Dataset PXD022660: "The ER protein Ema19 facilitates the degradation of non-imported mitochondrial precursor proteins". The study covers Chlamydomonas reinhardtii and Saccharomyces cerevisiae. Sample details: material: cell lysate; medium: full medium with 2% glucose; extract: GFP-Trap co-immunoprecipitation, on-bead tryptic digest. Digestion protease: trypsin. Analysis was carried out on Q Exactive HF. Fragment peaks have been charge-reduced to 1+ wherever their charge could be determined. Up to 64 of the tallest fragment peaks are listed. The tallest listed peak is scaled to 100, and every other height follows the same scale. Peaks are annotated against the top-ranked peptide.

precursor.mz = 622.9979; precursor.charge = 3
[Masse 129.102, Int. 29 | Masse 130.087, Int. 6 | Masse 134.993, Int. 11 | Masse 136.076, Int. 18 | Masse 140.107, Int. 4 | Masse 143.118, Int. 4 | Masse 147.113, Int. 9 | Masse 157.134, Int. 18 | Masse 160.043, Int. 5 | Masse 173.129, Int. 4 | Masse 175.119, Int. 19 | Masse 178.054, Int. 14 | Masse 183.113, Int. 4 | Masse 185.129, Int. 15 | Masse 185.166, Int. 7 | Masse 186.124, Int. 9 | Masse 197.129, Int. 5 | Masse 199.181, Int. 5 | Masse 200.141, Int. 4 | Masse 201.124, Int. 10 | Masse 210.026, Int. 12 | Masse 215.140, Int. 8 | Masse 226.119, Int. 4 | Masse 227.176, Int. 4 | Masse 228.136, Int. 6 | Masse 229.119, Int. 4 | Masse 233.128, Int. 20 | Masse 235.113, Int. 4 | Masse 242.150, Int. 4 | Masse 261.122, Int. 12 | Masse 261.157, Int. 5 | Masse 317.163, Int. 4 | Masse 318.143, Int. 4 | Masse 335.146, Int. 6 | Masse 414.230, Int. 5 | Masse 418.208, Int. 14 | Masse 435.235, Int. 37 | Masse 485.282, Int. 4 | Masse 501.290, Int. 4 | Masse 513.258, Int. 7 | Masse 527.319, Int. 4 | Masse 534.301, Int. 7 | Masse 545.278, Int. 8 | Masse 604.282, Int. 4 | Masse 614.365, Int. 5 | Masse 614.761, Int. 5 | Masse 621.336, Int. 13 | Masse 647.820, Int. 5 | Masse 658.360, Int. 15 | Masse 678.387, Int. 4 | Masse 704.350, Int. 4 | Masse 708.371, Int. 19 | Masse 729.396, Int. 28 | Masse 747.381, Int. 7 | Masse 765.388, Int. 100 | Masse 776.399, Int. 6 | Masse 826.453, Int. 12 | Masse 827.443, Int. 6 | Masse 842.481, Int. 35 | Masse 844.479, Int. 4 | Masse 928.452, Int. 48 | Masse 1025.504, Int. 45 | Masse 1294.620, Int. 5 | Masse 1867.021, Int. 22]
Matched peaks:
* 175.12 = y(1)+ +R
* 435.24 = y(3)+ +PY
* 534.30 = y(4)+ +V
* 621.34 = y(5)+ +S
* 708.37 = y(6)+ +S
* 765.39 = y(7)+ +G
* 928.45 = y(8)+ +Y
* 1025.50 = y(9)+ +P
* 513.26 = y(9)++
* 185.13 = b(2)+ +LA
* 501.29 = b(5)+ +MGK
* 614.37 = b(6)+ +L
* 729.40 = b(7)+ +D
* 842.48 = b(8)+ +I
* 418.21 = y(3)-NH3+
* 747.38 = y(7)-H2O+
* 157.13 = a(2)+
* 186.12 = internal GK
* 197.13 = internal VP
* 201.12 = internal LD-CO
* 229.12 = internal LD
* 233.13 = internal PY-CO
* 261.12 = internal PY
* 317.16 = internal MGK
* 318.14 = internal PYG
* 136.08 = imm Y
Peptide call: LAMGKLDIPYGSSVPYR (prob. 99%)
Modifications: none
Formula: C85H135N21O24S
From protein: Probable mannosyltransferase KTR3 (KTR3, P38130)
Taxon: Saccharomyces cerevisiae
Order not shown by the fragments: L1-A2, M3-K5, P15-Y16